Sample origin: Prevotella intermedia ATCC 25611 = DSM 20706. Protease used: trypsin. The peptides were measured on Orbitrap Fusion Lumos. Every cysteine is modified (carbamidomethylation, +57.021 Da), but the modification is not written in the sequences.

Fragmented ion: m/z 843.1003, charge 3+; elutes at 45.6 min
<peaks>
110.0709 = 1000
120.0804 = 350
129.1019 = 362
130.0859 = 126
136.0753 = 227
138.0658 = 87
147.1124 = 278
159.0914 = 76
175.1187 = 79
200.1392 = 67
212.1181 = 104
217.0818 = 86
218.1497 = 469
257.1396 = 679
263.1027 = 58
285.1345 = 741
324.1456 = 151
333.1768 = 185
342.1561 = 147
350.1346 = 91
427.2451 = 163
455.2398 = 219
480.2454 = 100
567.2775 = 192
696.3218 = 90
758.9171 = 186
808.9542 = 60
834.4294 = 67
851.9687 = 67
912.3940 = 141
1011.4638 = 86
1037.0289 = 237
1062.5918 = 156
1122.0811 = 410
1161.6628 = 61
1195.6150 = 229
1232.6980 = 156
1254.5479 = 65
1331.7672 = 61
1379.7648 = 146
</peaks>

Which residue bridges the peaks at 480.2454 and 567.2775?
That is a gap of 87.0321, so it matches serine (S) (residue mass 87.0320).

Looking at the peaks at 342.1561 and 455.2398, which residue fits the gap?
The interval measures 113.0837 and matches leucine or isoleucine (L/I), residue mass 113.0841.

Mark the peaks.
y(1) +K 147.1124
y(2) +A 218.1497
y(3) +D 333.1768
y(4) +F 480.2454
y(5) +S 567.2775
y(6) +E 696.3218
y(8) +SE 912.3940
y(9) +V 1011.4638
y(12) +GAD 1254.5479
y(19)^2+ 1037.0289
y(21)^2+ +GL 1122.0811
y(22)^2+ +F 1195.6150
b(2) +HF 285.1345
b(3) +G 342.1561
b(4) +L 455.2398
b(14)^2+ 758.9171
b(16)^2+ +VS 851.9687
y(1)-H2O 129.1019
y(1)-NH3 130.0859
y(2)-H2O 200.1392
b(3)-H2O 324.1456
a(2) 257.1396
a(4) 427.2451
int(SE) 217.0818
int(FD) 263.1027
int(SFD) 350.1346
immonium H 110.0709
immonium F 120.0804

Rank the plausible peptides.
HFGLPIRPLIEGADVSEESFDAK (very high, 99%)

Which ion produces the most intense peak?
The ion immonium H gives the peak at m/z 110.0709; it corresponds to the immonium ion of histidine.

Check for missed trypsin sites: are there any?
Count: 0.

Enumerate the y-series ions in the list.
y1, y2, y3, y4, y5, y6, y8, y9, y12, y19, y21 and y22.

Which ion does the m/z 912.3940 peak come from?
m/z 912.3940, ion y(8), the last 8 residues (SEESFDAK), charge 1+.